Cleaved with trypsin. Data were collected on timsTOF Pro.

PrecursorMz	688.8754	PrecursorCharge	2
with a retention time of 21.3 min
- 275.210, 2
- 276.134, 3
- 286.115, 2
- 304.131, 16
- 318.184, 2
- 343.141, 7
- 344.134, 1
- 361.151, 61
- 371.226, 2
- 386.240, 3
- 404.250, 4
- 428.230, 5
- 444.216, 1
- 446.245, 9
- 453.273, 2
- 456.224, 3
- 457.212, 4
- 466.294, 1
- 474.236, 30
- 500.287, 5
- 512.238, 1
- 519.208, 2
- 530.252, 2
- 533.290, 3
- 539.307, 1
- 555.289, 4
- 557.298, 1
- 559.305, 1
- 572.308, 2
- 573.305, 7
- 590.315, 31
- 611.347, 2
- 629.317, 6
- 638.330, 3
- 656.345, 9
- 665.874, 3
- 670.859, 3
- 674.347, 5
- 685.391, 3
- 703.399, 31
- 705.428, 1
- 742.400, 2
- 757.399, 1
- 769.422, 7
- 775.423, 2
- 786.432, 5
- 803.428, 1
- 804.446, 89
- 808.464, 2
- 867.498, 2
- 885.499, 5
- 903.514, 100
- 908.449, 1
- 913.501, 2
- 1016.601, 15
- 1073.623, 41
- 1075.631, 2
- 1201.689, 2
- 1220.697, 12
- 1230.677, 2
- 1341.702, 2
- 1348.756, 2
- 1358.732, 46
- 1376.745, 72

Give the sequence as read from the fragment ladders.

The precursor is at m/z 688.8754, its charge is 2+, and its neutral mass is 1375.736 Da.

Beginning at water plus a proton (19.018), read the y ions from the C-terminus:
y2 275.210: +256.192 = perhaps K + K
y3 404.250: +129.040 = E
y4 533.290: +129.040 = E
y5 590.315: +57.025 = G
y6 703.399: +113.084 = L/I
y7 804.446: +101.047 = T
y8 903.514: +99.068 = V
y9 1016.601: +113.087 = L/I
y10 1073.623: +57.022 = G
y11 1220.697: +147.074 = F
Gap between the last y ion and the whole peptide (MH+): 156.05 = Q with the terminal +27.99

For the b series, read from the N-terminus and start from a proton (1.007):
b2 304.131: +303.124 = a gap, perhaps M(+15.99) + R
b3 361.151: +57.020 = G
b4 474.236: +113.085 = L/I
b5 573.305: +99.069 = V
b6 674.347: +101.042 = T

These singly charged ions give only part of the sequence: [+27.9949]-QFGLVTLGEE[256.192 Da]. Read L as L or I.

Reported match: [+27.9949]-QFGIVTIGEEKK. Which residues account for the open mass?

KK weighs 256.190, for the gap of 256.192.
Peptide mass: 1375.735 Da (calculated).

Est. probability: 0.90
Assigned peaks: y2 at 275.210, a2 at 276.134, b2-H2O at 286.115, b2 at 304.131, int(FGI) at 318.184, b3-H2O at 343.141, b3 at 361.151, y3-H2O at 386.240, y3 at 404.250, b4-H2O at 456.224, b4-NH3 at 457.212, b4 at 474.236, y9-NH3(2+) at 500.287, y4 at 533.290, b5-H2O at 555.289, y5-H2O at 572.308, b5 at 573.305, y5 at 590.315, b6-H2O at 656.345, b6 at 674.347, y6-H2O at 685.391, y6 at 703.399, b7-H2O at 769.422, y7-H2O at 786.432, y7 at 804.446, y8-H2O at 885.499, y8 at 903.514, y9 at 1016.601, y10 at 1073.623, y11 at 1220.697, precursor at 1376.745